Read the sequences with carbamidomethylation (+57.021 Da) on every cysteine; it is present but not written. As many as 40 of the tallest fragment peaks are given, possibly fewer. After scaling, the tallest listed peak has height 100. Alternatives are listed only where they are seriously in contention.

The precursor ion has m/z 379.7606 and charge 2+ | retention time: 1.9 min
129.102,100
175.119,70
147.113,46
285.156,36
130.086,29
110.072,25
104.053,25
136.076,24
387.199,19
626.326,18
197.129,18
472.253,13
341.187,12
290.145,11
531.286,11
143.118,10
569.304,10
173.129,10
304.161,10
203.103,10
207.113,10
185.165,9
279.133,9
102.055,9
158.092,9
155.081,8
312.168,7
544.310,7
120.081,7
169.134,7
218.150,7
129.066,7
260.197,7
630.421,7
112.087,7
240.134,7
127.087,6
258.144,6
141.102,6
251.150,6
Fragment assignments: 147.113 -> y1+ | 260.197 -> y2+ | 630.421 -> y6+ | 129.102 -> y1-H2O+ | 130.086 -> y1-NH3+
Peptide call: KALSVLK
Estimated confidence: 0.35
Runners-up: KLGSLLK, probability 0.30; KTLVGLK, probability 0.20

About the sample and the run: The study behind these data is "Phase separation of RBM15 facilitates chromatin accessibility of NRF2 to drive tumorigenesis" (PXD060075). The sample under study is from Homo sapiens. Sample details: extract: immunoprecipitate, in-gel digest. The digest was prepared with trypsin. Mass spectrometer: Q Exactive. Fragmentation method: HCD.